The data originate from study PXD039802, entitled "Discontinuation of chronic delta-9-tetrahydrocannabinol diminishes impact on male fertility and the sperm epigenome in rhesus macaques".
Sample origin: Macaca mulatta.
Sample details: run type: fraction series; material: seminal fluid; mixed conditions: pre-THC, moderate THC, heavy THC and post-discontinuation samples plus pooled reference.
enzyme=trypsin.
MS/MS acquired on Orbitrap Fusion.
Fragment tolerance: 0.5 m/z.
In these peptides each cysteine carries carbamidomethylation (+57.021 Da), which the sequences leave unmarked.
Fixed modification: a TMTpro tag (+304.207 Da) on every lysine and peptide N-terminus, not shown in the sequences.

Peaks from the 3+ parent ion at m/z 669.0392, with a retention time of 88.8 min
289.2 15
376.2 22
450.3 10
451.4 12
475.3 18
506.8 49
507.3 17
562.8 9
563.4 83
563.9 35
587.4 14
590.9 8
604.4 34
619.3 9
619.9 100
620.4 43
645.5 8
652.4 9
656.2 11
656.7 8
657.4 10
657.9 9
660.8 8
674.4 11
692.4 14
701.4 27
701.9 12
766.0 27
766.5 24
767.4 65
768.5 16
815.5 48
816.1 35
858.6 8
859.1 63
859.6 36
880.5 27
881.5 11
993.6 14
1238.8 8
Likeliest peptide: PGQSPQLLIYEVSNR
Match confidence: 0.99
Molecular formula: C83[13C]7H146N22[15N]2O27
Monoisotopic mass: 2004.0965 Da
Mass error: -0.4 ppm
Cleavages seen: 10 of 14
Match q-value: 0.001
Residues the ladder does not order: P1-Q3, P5-Q6, N14-R15
Marked peaks: 619.9 (b9^2), 563.4 (b8^2), 767.4 (y6), 859.1 (b13^2), 506.8 (b7^2), 815.5 (b12^2), 604.4 (y5), 766.0 (b11^2), 880.5 (y7), 376.2 (y3), 475.3 (y4), 768.5 (y6 isotope), 289.2 (y2), 993.6 (y8), 587.4 (b3), 692.4 (b10-H2O^2), 674.4 (b4), 450.3 (b6^2), 1238.8 (b9)